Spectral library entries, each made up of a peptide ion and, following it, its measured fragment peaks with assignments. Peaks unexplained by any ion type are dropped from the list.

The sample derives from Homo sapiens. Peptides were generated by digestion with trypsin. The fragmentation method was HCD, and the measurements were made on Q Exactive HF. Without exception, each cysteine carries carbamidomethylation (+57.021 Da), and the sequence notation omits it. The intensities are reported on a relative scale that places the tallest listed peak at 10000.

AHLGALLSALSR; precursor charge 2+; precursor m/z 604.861
86.097;10000 <L/I immonium>
110.072;3079 <H immonium>
175.119;2168 <y1>
181.109;1401 <a2>
201.123;669 <internal-LS>
209.104;8936 <b2>
251.151;686 <internal-HL>
322.188;2791 <b3>
533.305;805 <y5>
569.343;1102 <y11++>
646.392;1244 <y6>
759.473;1247 <y7>
830.511;879 <y8>
887.532;7075 <y9>
1000.616;6655 <y10>
Confidence: 99%

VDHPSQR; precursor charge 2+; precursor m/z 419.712
70.066;4638 <P immonium>
72.081;2051 <V immonium>
84.045;766 <Q-NH3 immonium>
110.072;7716 <H immonium>
112.087;980 <R-NH3 immonium>
175.119;3664 <y1>
253.094;1271 <internal-DH>
312.665;3789 <y5++>
334.151;1082 <b3-H2O>
352.162;1977 <b3>
370.179;1401 <y6++>
390.209;694 <y3>
410.709;1889 <parent-H2O++>
487.263;10000 <y4>
624.322;767 <y5>
Confidence: 99%

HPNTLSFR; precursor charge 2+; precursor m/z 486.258
70.066;3276 <P immonium>
74.061;384 <T immonium>
86.097;2007 <L/I immonium>
110.072;10000 <H immonium>
120.081;410 <F immonium>
175.120;1348 <y1>
212.103;692 <internal-PN>
235.118;2732 <b2>
331.153;889 <b3-H2O>
408.721;690 <y7-H2O++>
409.220;1161 <y3>
417.728;1947 <y7++>
477.252;5835 <parent-H2O++>
522.301;490 <y4>
623.353;1754 <y5>
720.368;1705 <y6-NH3>
737.396;2710 <y6>
834.447;4863 <y7>
Confidence: 99%